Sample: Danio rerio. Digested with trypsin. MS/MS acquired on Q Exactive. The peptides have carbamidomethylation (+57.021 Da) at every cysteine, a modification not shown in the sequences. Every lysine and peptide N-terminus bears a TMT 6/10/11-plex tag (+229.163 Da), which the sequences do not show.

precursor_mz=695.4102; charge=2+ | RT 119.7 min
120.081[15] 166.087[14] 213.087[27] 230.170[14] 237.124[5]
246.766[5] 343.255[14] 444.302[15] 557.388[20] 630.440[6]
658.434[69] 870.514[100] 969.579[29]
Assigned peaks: 166.087 [y1 +F], 237.124 [y2 +A], 343.255 [b1 +L], 444.302 [b2 +T], 557.388 [b3 +L], 658.434 [b4 +T], 870.514 [b6 +PD], 969.579 [b7 +V], 630.440 [a4], 213.087 [int. PD], 120.081 [immonium F], 230.170 [cleaved tag]
Proposed peptide: LTLTPDVIAAF
Conf.: 0.99
Mods: only the fixed ones; Formula: C63[13C]4H109N12[15N]O18; Mass error: -4.3 ppm; Bond coverage: 8 of 10; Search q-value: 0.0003; Taxon: Danio rerio; Cleavage: one end was not made by the enzyme